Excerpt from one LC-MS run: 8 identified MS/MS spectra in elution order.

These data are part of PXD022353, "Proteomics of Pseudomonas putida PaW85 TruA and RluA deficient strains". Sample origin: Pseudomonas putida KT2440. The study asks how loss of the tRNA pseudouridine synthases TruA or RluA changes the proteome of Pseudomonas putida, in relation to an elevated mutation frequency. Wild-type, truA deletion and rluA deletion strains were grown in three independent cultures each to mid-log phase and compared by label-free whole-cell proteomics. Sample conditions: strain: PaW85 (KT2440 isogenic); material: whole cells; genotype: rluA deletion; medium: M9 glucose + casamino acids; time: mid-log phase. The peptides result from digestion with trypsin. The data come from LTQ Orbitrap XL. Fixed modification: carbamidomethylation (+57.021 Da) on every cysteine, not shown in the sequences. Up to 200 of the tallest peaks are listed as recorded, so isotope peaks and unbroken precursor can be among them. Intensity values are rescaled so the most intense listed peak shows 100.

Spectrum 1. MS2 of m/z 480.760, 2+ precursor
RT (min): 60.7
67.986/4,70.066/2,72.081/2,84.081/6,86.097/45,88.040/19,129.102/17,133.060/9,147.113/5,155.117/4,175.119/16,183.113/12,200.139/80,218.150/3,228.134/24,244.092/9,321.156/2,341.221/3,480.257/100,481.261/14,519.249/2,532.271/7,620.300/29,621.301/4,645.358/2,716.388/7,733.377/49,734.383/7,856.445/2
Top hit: NLITEQSR
Conf.: very likely
PTMs: none
Formula: C39H69N13O15
Bond coverage: 4 of 7
Assigned peaks:
  175.119 y1
  519.249 y4
  620.300 y5
  733.377 y6
  228.134 b2
  341.221 b3
  200.139 a2
  86.097 immonium L/I
  621.301 y5 13C
  734.383 y6 13C

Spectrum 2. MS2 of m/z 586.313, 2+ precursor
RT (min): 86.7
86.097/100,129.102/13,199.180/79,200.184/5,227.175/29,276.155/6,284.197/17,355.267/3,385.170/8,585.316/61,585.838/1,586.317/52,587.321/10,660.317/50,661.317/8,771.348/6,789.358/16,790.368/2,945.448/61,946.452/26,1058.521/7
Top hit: ILGVEPTADEK
Conf.: near certain
PTMs: none
Formula: C51H86N12O19
Bond coverage: 6 of 10
From protein: Curved DNA-binding protein (cbpA, Q88DH7)
Assigned peaks:
  276.155 y2
  660.317 y6
  789.358 y7
  945.448 y9
  1058.521 y10
  227.175 b2
  284.197 b3
  129.102 y1-H2O
  771.348 y7-H2O
  199.180 a2
  385.170 int PTAD
  86.097 immonium L/I
  200.184 a2 13C
  661.317 y6 13C
  790.368 y7 13C
  946.452 y9 13C

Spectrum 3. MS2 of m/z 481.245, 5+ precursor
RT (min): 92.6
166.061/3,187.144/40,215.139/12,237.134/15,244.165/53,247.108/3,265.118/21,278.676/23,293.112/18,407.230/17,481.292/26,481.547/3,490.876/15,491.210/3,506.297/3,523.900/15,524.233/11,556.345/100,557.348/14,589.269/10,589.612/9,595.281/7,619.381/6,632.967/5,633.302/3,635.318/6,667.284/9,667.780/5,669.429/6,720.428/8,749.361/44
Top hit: VHCREEASGKDYHLTLVYPK
Conf.: very likely
PTMs: only the fixed ones
Formula: C106H164N30O32S
Bond coverage: 7 of 19
From protein: Regulator of nucleotide diphosphokinase (rnk, Q88CF8)
Assigned peaks:
  244.165 y2
  407.230 y3
  506.297 y4
  619.381 y5
  720.428 y6
  237.134 b2
  523.900 b13 3+
  595.281 b15 3+
  632.967 b16 3+
  524.233 b13 3+ 13C
  633.302 b16 3+ 13C

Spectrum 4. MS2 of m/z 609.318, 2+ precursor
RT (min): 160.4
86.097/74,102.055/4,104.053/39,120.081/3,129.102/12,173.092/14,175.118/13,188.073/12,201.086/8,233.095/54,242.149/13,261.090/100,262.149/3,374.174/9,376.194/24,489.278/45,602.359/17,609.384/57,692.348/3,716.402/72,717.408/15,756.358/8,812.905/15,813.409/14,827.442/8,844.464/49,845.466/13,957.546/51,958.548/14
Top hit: MELQNLLNSR
Conf.: near certain
PTMs: none
Formula: C50H88N16O17S
Bond coverage: 8 of 9
From protein: Membrane-bound lytic murein transglycosylase (PP_4798, Q88DM7)
Assigned peaks:
  175.118 y1
  262.149 y2
  376.194 y3
  489.278 y4
  602.359 y5
  716.402 y6
  844.464 y7
  957.546 y8
  261.090 b2
  374.174 b3
  827.442 y7-NH3
  233.095 a2
  242.149 int LQ
  86.097 immonium L/I
  102.055 immonium E
  104.053 immonium M
  717.408 y6 13C
  845.466 y7 13C
  958.548 y8 13C

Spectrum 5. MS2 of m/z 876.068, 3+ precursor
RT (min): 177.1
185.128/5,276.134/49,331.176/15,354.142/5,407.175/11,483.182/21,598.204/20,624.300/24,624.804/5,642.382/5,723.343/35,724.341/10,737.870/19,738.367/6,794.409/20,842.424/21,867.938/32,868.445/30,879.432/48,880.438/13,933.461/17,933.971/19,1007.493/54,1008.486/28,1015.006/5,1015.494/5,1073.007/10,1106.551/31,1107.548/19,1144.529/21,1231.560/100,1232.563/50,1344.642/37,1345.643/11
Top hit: [Gln->pyro-Glu]-QGANEDYMFLNLGPNHPSAHGAFR
Conf.: very likely
PTMs: cyclisation to pyroglutamate on the N-terminus
Formula: C116H164N34O35S
Bond coverage: 9 of 23
From protein: NADH-quinone oxidoreductase subunit C/D (nuoC, Q88FH5)
Assigned peaks:
  842.424 y8
  624.300 y12 2+
  737.870 y14 2+
  794.409 y15 2+
  867.938 y16 2+
  933.461 y17 2+
  1015.006 y18 2+
  354.142 b4
  483.182 b5
  598.204 b6
  276.134 int GAF
  624.804 y12 2+ 13C
  738.367 y14 2+ 13C
  868.445 y16 2+ 13C

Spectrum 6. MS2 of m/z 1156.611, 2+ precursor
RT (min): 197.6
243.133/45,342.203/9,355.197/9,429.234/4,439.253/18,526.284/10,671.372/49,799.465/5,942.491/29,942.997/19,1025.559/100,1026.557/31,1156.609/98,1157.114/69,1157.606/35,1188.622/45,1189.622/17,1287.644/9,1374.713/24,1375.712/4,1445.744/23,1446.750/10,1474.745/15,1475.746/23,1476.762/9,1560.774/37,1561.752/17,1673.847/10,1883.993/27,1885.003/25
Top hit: IEVSPLLDAWYPEKPINKAE
Conf.: near certain
PTMs: none
Formula: C108H166N24O32
Bond coverage: 12 of 19
From protein: DUF469 domain-containing protein (PP_2099, Q88L36)
Assigned peaks:
  671.372 y6
  799.465 y7
  1025.559 y9
  1188.622 y10
  1374.713 y11
  1445.744 y12
  1560.774 y13
  1673.847 y14
  1883.993 y16
  942.491 y16 2+
  243.133 b2
  342.203 b3
  429.234 b4
  526.284 b5
  1287.644 b11
  1156.609 precursor 2+
  355.197 int PEK
  439.253 int PLLD
  942.997 y16 2+ 13C
  1026.557 y9 13C
  1157.114 precursor 2+ 13C
  1157.606 precursor 2+ 13C2
  1189.622 y10 13C
  1375.712 y11 13C
  1446.750 y12 13C
  1885.003 y16 13C

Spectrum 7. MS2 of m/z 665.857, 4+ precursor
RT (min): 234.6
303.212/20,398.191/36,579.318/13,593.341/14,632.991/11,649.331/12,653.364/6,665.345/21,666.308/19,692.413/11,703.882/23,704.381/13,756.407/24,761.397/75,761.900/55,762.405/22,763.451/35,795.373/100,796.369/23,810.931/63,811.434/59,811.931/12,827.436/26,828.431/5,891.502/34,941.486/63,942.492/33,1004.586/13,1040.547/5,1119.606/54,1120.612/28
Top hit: GIHATLYANVVDTSVDLQALFEKR
Conf.: near certain
PTMs: none
Formula: C119H190N32O37
Bond coverage: 15 of 23
From protein: N-acetyl-gamma-glutamyl-phosphate reductase 1 (argC1, Q88QQ6)
Assigned peaks:
  303.212 y2
  579.318 y4
  692.413 y5
  763.451 y6
  891.502 y7
  1004.586 y8
  1119.606 y9
  653.364 y11 2+
  703.882 y12 2+
  761.397 y13 2+
  810.931 y14 2+
  593.341 b6
  756.407 b7
  827.436 b8
  941.486 b9
  1040.547 b10
  704.381 y12 2+ 13C
  761.900 y13 2+ 13C
  762.405 y13 2+ 13C2
  811.434 y14 2+ 13C
  811.931 y14 2+ 13C2
  942.492 b9 13C
  1120.612 y9 13C

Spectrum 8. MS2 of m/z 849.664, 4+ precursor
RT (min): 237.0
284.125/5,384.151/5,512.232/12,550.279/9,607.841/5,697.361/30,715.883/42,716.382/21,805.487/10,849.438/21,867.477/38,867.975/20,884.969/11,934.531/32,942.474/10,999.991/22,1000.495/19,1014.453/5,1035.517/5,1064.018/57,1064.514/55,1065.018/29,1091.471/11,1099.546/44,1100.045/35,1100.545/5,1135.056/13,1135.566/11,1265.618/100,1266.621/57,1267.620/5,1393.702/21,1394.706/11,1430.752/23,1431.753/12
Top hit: GNWQDKVEGLAAGADDYLVKPFQFEELEAR
Conf.: very likely
PTMs: none
Formula: C153H227N39O49
Bond coverage: 10 of 29
From protein: Two component system DNA-binding transcriptional dual regulator (phoP, Q88NM1)
Assigned peaks:
  1265.618 y10
  1393.702 y11
  697.361 y11 2+
  884.969 y14 2+
  942.474 y15 2+
  999.991 y16 2+
  1035.517 y17 2+
  1064.018 y18 2+
  1099.546 y19 2+
  1135.056 y20 2+
  1014.453 b9
  1000.495 y16 2+ 13C
  1064.514 y18 2+ 13C
  1065.018 y18 2+ 13C2
  1100.045 y19 2+ 13C
  1100.545 y19 2+ 13C2
  1135.566 y20 2+ 13C
  1266.621 y10 13C
  1267.620 y10 13C2
  1394.706 y11 13C